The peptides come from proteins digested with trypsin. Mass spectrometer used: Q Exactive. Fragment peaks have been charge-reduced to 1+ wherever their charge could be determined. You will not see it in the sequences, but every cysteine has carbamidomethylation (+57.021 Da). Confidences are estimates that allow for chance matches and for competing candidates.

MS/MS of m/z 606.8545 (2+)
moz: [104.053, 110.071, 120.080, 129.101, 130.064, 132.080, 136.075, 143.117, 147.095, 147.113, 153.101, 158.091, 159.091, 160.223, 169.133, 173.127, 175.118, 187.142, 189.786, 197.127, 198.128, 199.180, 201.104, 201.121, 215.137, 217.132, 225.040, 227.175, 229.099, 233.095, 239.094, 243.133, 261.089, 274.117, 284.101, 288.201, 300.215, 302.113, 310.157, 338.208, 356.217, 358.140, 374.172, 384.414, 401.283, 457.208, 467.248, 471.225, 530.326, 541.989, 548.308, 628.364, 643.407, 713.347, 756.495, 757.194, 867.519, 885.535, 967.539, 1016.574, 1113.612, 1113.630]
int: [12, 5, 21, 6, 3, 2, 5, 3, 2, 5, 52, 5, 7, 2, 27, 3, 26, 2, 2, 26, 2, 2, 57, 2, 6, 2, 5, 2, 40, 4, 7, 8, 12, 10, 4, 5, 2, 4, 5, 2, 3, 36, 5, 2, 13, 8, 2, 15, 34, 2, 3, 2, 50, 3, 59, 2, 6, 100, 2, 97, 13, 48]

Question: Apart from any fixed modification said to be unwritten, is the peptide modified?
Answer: No.

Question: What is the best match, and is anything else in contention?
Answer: VPMELIELIR (confidence 0.99)

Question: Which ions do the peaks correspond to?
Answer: 175.118 [y1], 288.201 [y2], 401.283 [y3], 530.326 [y4], 643.407 [y5], 756.495 [y6], 885.535 [y7], 1016.574 [y8], 1113.630 [y9], 197.127 [b2], 457.208 [b4], 158.091 [y1-NH3], 867.519 [y7-H2O], 548.308 [y9-H2O++], 310.157 [b3-H2O], 169.133 [a2], 199.180 [LI-CO internal], 201.104 [PM-CO internal], 215.137 [EL-CO internal], 227.175 [LI internal], 229.099 [PM internal], 233.095 [ME-CO internal], 243.133 [EL internal], 261.089 [ME internal], 356.217 [ELI internal], 358.140 [PME internal], 374.172 [MEL internal], 471.225 [PMEL internal], 713.347 [PMELIE internal], 104.053 [immonium M]

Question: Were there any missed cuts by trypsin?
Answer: None present.